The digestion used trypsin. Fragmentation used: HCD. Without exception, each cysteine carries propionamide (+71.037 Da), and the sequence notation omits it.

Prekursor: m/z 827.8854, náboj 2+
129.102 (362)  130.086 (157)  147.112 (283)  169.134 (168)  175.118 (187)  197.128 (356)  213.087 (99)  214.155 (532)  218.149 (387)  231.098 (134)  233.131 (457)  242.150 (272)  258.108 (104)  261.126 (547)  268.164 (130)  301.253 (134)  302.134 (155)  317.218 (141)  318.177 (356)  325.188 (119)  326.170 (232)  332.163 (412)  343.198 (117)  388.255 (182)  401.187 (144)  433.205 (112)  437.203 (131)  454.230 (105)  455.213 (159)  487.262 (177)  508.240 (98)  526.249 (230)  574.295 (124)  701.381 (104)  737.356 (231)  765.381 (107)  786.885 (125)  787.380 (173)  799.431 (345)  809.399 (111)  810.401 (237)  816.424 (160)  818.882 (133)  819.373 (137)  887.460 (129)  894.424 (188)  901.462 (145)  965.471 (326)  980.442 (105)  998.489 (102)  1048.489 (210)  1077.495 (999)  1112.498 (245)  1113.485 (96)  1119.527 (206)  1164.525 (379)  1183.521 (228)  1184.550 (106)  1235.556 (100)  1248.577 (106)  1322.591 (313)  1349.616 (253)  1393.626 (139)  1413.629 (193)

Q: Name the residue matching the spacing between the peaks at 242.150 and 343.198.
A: Here the gap is 101.048, a match for threonine (T) with its residue mass of 101.048.

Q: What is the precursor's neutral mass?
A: That works out to 1653.756 Da: (m/z − 1.00728) × 2.

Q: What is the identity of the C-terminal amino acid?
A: The residue is lysine (K).

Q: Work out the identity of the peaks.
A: y1-H2O (129.102), y1-NH3 (130.086), y1 (147.112), a2 (214.155), y2 (218.149), b2 (242.150), internal TEA (302.134), y3 (317.218), b3-H2O (325.188), b3-NH3 (326.170), b3 (343.198), y4 (388.255), b4-H2O (454.230), b4-NH3 (455.213), b5-NH3 (526.249), precursor-H2O++ (818.882), precursor-NH3++ (819.373), y9-CH4SO (901.462), y9 (965.471), y10 (1112.498), y11 (1183.521), y12-CH4SO (1248.577), y13-CH4SO (1349.616), y13 (1413.629)

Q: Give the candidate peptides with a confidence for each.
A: QLTEAM(ox)EEM(ox)TAAVAK (prob. 99%)

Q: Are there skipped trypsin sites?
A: There are none.

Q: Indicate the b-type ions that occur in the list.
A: b2 and b3.